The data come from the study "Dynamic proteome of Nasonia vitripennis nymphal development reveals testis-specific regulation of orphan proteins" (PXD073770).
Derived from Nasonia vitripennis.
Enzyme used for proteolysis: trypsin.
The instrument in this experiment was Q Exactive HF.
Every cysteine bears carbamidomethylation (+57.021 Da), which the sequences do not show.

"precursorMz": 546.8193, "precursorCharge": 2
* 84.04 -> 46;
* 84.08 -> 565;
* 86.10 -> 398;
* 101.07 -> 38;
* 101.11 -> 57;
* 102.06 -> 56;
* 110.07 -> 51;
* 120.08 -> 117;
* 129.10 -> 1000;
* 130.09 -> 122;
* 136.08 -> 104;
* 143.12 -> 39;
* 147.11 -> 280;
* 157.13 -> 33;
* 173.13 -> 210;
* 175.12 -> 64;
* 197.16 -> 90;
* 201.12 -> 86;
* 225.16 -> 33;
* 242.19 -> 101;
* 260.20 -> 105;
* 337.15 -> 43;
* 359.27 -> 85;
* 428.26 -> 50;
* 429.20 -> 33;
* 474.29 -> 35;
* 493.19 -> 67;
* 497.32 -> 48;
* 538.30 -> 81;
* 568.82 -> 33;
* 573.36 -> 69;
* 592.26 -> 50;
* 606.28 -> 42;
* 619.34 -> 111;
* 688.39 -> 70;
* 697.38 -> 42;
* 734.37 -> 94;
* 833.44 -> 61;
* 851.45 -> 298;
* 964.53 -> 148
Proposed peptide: KLYDVDVLK
Reliability: very strong, 99%
Alternative assignments: -
Chemical formula: C51H85N11O15 | Theoretical neutral mass: 1091.6227 Da | Explained intensity: 77% | Bonds covered: 8 of 8 | Organism: Nasonia vitripennis
Peak labels: 84.08 [imm(K-NH3)], 86.10 [imm(L/I)], 101.11 [a1], 129.10 [y1-H2O], 130.09 [y1-NH3], 136.08 [imm(Y)], 147.11 [y1], 225.16 [b2-NH3], 242.19 [b2], 260.20 [y2], 359.27 [y3], 429.20 [internal DVDV], 474.29 [y4], 493.19 [internal YDVD], 538.30 [parent-NH3(2+)], 573.36 [y5], 619.34 [b5], 688.39 [y6], 734.37 [b6], 833.44 [b7], 851.45 [y7], 964.53 [y8]